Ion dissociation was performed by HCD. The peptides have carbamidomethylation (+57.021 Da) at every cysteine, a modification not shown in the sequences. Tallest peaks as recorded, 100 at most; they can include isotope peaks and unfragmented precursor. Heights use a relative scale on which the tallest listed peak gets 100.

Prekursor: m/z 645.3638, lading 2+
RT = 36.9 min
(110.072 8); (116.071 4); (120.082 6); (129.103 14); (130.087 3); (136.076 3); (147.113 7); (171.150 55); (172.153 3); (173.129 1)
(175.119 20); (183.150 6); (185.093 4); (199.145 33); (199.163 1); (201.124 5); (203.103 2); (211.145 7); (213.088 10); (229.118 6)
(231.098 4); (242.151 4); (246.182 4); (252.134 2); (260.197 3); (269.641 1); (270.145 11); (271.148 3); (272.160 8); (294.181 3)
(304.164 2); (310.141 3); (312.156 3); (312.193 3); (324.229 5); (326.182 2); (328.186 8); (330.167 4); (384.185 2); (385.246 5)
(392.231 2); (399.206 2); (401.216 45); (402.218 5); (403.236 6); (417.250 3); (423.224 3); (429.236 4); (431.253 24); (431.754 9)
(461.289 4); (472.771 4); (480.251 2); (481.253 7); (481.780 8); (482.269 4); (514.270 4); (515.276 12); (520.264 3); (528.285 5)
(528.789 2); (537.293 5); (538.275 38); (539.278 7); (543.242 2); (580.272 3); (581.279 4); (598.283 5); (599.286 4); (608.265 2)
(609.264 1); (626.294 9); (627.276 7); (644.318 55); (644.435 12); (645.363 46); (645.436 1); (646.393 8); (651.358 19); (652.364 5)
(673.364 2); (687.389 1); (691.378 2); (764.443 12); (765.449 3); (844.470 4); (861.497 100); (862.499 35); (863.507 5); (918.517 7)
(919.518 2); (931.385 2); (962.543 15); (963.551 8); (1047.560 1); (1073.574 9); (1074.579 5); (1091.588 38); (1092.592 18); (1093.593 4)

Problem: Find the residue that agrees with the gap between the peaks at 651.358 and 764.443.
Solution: The gap is 113.085, which matches leucine or isoleucine (L/I), residue mass 113.084.

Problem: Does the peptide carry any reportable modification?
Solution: None to report.

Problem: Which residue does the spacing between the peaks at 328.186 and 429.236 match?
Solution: The separation is 101.050, consistent with threonine (T) at residue mass 101.048.

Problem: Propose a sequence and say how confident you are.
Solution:
1. VVETPLLHPER | 0.99

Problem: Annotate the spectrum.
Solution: immonium H = 110.07, a2 = 171.15, a2 isotope = 172.15, y1 = 175.12, internal PL-CO = 183.15, b2 = 199.15, internal VE-CO = 201.12, internal ET-CO = 203.10, internal PL = 211.15, internal ET-H2O = 213.09, internal VE = 229.12, internal ET = 231.10, internal TPL-H2O = 294.18, y2 = 304.16, internal VET-H2O = 312.16, internal TPL = 312.19, internal PLL = 324.23, y5^2+ = 326.18, b3 = 328.19, internal VET = 330.17, y3-NH3 = 384.19, y3 = 401.22, y3 isotope = 402.22, b4 = 429.24, y7^2+ = 431.25, y7^2+ isotope = 431.75, internal PLLH = 461.29, y8-H2O^2+ = 472.77, y8^2+ = 481.78, y4-H2O = 520.26, y9-H2O^2+ = 537.29, y4 = 538.28, y4 isotope = 539.28, precursor^2+ = 645.36, y5 = 651.36, y5 isotope = 652.36, internal PLLHPE = 687.39, y6 = 764.44, y6 isotope = 765.45, y7-NH3 = 844.47, y7 = 861.50, y7 isotope = 862.50, y7 2nd isotope = 863.51, y8 = 962.54, y8 isotope = 963.55, y9-H2O = 1073.57, y9-H2O isotope = 1074.58, y9 = 1091.59, y9 isotope = 1092.59, y9 2nd isotope = 1093.59

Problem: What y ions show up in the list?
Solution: y1, y2, y3, y4, y5, y6, y7, y8 and y9.

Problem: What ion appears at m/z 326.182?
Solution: The peak at m/z 326.182 is y5^2+: the last 5 residues (LHPER), charge 2+.

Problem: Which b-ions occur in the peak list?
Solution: b2, b3 and b4.